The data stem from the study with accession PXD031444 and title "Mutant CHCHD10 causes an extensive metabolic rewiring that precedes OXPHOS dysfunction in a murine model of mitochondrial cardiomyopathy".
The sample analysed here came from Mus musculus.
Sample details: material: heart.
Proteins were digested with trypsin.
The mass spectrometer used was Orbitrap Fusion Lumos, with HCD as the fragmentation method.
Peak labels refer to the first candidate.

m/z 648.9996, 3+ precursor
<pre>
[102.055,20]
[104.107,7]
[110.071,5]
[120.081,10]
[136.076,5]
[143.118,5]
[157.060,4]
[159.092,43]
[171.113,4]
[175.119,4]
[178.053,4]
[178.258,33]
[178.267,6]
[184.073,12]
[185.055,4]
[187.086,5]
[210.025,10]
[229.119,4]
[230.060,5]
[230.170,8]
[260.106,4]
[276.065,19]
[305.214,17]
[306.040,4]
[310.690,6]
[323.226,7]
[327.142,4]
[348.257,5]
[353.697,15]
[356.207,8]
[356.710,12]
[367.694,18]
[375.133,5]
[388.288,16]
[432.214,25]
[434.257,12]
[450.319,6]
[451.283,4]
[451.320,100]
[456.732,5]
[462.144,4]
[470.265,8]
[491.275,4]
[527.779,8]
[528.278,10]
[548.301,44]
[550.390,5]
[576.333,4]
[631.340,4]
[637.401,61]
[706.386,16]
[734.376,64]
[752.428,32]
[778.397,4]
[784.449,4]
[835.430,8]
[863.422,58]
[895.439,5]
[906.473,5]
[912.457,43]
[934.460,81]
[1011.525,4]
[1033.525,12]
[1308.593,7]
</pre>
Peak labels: 102.055 imm. E, 143.118 internal AV-28, 159.092 imm. W, 171.113 internal AV, 260.106 internal VC(+57.02), 276.065 internal C(+57.02)D, 305.214 tag ion, 310.690 y2-17^2+, 375.133 internal VC(+57.02)D, 434.257 b1, 451.320 y1, 456.732 y4^2+, 462.144 internal C(+57.02)DW, 491.275 b2, 548.301 b3, 637.401 y2, 706.386 a4, 734.376 b4, 752.428 y3, 835.430 a5, 863.422 b5, 895.439 y4-17, 912.457 y4, 934.460 b6, 1011.525 y5, 1033.525 b7, 1308.593 b9
Shortlist:
1) (+304.21)-EGGWEAVC(+57.02)DWK(+304.21) (99%)
Modified residues: a TMTpro tag on the N-terminus, carbamidomethylation on C8 and a TMTpro tag on K11
Molecular formula: C75[13C]14H131N17[15N]4O25S
Theoretical neutral mass: 1943.9697 Da
Error: +3.7 ppm
Explained intensity: 69%
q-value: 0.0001
Observed mass: 1943.977 Da
Stretches of unproven order: none